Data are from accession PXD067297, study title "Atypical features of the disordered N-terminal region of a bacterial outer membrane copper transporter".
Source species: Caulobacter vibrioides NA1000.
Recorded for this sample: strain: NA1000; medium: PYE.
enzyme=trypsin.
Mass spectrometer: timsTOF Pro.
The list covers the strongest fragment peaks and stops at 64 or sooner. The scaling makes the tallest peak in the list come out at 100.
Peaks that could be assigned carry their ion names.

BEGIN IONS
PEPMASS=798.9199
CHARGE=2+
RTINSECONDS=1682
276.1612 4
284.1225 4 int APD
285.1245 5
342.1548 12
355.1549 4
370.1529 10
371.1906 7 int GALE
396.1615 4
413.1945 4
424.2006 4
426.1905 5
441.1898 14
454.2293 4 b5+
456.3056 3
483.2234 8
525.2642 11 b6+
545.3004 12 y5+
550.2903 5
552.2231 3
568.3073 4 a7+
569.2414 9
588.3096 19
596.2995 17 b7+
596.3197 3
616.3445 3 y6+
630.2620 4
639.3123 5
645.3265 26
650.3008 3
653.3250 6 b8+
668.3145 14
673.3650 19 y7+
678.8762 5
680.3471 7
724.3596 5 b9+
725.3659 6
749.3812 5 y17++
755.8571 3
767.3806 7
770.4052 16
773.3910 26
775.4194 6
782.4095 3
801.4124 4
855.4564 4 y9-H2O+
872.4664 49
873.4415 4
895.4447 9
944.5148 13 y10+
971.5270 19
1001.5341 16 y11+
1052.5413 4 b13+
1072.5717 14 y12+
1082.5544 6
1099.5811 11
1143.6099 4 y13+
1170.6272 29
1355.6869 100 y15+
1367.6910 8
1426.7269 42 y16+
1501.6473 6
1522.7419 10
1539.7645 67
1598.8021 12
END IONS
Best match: VAAPDAAGAVTGAGALER
Confidence: almost certain, 99%
Precursor error: -0.9 ppm
Bonds covered: 11 of 17
Protein match: Periplasmic multidrug efflux lipoprotein (CCNA_03218, A0A0H3CCK1)
Protein's organism: Caulobacter vibrioides
Order not fixed by the main ion series: P4-D5, V10-T11, G14-R18